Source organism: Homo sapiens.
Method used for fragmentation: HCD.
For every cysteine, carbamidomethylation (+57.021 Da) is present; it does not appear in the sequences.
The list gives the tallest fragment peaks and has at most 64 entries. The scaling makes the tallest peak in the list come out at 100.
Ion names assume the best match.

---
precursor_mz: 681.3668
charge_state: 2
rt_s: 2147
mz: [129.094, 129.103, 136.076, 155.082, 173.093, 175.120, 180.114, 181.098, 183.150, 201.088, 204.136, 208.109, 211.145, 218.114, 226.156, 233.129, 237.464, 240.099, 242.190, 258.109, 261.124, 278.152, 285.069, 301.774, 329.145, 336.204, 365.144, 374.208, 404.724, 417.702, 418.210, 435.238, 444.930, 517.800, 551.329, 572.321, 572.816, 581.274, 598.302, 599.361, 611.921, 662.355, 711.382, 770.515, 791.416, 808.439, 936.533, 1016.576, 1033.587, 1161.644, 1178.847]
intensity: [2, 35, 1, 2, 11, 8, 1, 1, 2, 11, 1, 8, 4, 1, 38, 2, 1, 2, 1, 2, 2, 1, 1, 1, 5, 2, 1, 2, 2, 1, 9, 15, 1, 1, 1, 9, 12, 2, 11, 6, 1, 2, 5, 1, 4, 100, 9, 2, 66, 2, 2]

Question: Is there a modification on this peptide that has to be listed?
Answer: The answer is no.

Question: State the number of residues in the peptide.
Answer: Its length is 11 residues.

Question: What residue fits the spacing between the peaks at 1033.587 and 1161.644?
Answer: A gap of 128.057 fits glutamine (Q), residue mass 128.059.

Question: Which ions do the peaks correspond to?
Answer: {"y1 +R": 175.12, "y3 +PY": 435.24, "y4 +Y": 598.30, "y5 +L": 711.38, "y6 +P": 808.44, "y6²⁺": 404.72, "y7 +K": 936.53, "y8 +P": 1033.59, "y9 +Q": 1161.64, "b2 +AE": 201.09, "b3 +Q": 329.15, "y3-NH3": 418.21, "y4-NH3": 581.27, "y6-NH3": 791.42, "y9-NH3²⁺": 572.82, "b7-NH3²⁺": 374.21, "a2": 173.09, "PL-CO internal": 183.15, "PL internal": 211.15, "PK internal": 226.16, "YP-CO internal": 233.13, "EQ-H2O internal": 240.10, "EQ internal": 258.11, "YP internal": 261.12, "PKPLY internal": 599.36, "Imm-Y": 136.08}

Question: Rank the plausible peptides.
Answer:
  AEQPKPLYPYR (0.99)